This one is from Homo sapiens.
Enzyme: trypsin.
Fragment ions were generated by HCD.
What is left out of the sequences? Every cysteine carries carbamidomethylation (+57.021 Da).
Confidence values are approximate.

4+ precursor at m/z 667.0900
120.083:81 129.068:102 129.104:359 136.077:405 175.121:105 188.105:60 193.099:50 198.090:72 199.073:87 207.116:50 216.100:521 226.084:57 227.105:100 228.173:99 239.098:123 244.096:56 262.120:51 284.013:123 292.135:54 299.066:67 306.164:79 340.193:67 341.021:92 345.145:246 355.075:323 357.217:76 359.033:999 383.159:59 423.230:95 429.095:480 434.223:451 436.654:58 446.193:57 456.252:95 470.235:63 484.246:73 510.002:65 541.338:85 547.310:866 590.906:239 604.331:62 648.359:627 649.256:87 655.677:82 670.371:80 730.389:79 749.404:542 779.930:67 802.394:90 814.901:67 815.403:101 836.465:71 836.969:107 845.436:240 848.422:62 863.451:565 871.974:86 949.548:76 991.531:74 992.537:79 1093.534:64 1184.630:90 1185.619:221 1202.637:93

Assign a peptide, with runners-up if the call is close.
TNETGYQEAIVKEPEINTTLQMR (confidence 99%)

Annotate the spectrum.
y4 (547.310) | y5 (648.359) | y7 (863.451) | y6 (749.404) | b2 (216.100) | y3 (434.223) | immonium Y (136.077) | b3 (345.145) | y7-18 (845.436) | y10-17 (1185.619) | y14(2+)+i (836.969) | y1 (175.121) | internal EP (227.105) | internal VK (228.173) | y7-18(2+) (423.230) | y10 (1202.637) | y10-18 (1184.630) | b2-17 (199.073) | b6-17 (649.256) | y15(2+) (871.974) | y12(2+) (730.389) | y2 (306.164) | internal VKE (357.217) | y17-18(2+) (991.531) | internal KEPE (484.246) | b2-18 (198.090) | y14(2+) (836.465) | y13(2+) (779.930) | internal PEI (340.193) | a2 (188.105) | b4 (446.193) | internal NE-18 (226.084) | internal NE (244.096) | internal YQ (292.135)

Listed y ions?
y1, y2, y3, y4, y5, y6, y7, y10, y12, y13, y14 and y15.